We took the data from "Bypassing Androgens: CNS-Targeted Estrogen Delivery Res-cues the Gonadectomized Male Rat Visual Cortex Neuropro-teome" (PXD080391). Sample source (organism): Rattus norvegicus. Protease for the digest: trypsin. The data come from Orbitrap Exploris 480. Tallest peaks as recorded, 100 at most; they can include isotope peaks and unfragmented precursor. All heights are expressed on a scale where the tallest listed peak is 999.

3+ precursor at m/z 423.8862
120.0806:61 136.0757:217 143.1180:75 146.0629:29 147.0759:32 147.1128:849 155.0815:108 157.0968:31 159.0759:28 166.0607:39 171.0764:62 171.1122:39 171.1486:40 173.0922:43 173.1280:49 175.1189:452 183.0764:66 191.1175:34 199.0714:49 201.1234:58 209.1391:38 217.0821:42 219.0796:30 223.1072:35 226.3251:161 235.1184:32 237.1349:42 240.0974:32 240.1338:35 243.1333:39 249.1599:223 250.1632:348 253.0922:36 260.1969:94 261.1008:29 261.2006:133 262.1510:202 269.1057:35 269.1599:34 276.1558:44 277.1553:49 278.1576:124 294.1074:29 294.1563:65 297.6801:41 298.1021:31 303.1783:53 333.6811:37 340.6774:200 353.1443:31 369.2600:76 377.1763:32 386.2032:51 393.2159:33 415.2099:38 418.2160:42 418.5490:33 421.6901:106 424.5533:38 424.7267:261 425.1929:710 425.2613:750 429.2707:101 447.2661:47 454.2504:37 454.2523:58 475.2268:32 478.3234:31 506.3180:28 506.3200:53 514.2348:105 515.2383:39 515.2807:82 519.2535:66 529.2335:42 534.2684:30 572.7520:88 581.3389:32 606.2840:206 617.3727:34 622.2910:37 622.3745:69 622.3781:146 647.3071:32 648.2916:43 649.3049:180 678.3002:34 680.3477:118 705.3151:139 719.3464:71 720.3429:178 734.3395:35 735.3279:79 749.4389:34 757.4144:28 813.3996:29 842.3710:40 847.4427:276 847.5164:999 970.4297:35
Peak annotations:
  175.1189 y1
  262.1510 y2
  377.1763 y3
  514.2348 y4
  369.2600 b3
  506.3200 b4
  120.0806 b2-NH3²⁺
  478.3234 a4
  418.2160 precursor-NH3³⁺
  136.0757 Imm-Y
  418.5490 precursor-NH3³⁺ 13C
  515.2383 y4 13C
Leading candidate: RVLHSYHDSR (highly likely, 90%)
Modifications: none | Chemical formula: C54H84N20O16 | Precursor error: -0.5 ppm | Intensity explained: 13% | Bond coverage: 6 of 9 | Source protein: Septin (Septin6, A0A8I6AA08) | Position in protein: 138-147 | Order not fixed by the main ion series: R1-L3, S5-Y6